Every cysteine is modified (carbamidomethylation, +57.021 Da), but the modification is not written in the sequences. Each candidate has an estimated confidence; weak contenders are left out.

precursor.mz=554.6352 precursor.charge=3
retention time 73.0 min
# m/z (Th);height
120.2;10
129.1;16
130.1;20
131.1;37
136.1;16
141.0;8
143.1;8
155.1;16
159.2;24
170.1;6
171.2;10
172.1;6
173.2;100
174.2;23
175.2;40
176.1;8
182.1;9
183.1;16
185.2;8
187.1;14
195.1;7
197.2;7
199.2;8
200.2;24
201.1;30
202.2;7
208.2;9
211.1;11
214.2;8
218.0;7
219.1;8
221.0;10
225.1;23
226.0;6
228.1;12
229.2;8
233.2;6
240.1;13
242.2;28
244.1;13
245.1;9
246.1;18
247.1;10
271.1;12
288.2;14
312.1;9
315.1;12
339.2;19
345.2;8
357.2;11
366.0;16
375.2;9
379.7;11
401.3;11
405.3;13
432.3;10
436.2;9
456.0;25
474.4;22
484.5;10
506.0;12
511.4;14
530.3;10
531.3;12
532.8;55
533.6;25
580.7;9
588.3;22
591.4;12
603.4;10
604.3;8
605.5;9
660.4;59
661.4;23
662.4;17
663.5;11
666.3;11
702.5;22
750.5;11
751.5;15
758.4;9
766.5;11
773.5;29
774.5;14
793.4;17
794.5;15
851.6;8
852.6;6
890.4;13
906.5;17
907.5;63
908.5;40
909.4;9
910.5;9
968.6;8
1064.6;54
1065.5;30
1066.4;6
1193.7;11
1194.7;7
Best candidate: LQQVEPGHLWWIR (firm)
Mods: none | Formula: C79H116N22O18 | Share of listed intensity explained: 28% | Backbone bonds with an ion: 9 of 12 | Species: Mycolicibacterium smegmatis | Precursor neutral mass: 1660.884 Da | Order not fixed by the main ion series: L1-Q2, Q3-V4
Explained peaks:
* 159.2 = imm(W)
* 175.2 = y1
* 214.2 = a2
* 242.2 = b2
* 288.2 = y2
* 456.0 = y6++
* 474.4 = y3 or y11+++
* 484.5 = y7++
* 532.8 = y8++
* 660.4 = y4
* 661.4 = y4 iso1
* 773.5 = y5
* 774.5 = y5 iso1
* 910.5 = y6
* 1064.6 = y8
* 1065.5 = y8 iso1
* 1193.7 = y9
* 1194.7 = y9 iso1

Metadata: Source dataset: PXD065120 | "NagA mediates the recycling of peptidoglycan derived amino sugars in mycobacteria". Taxonomy: Mycolicibacterium smegmatis. The sample: material: whole cells; medium: Middlebrook 7H9; time: mid-exponential phase (OD600 0.8); genotype: nagA deletion mutant. The proteins had been digested by trypsin. MS used: Orbitrap Fusion. Expect fragment mass errors of up to 0.5 m/z.